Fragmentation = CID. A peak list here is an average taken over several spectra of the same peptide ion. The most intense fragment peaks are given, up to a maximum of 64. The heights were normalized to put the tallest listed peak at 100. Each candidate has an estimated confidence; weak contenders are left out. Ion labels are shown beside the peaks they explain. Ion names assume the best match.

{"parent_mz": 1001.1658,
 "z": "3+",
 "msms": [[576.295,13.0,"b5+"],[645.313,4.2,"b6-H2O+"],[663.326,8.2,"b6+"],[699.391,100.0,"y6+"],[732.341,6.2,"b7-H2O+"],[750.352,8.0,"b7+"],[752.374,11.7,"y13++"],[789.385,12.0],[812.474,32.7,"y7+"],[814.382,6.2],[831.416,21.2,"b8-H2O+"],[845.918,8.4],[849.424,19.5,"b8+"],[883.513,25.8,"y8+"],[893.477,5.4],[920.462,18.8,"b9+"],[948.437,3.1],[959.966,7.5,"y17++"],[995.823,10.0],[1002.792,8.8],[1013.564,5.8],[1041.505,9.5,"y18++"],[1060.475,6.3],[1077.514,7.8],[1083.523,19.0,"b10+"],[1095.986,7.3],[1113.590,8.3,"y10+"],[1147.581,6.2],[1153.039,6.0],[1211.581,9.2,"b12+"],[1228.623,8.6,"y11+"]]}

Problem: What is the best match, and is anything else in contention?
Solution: YAVELSSVAYGATWQFDTEALPNDLIK (confidence 99%)

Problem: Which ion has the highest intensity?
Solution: It is y6+ at m/z 699.391: the last 6 residues (PNDLIK), charge 1+.

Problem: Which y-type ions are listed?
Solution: y6, y7, y8, y10, y11, y13, y17 and y18.

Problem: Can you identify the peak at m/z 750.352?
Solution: mz=750.352; ion=b7+; description=the first 7 residues (YAVELSS), charge 1+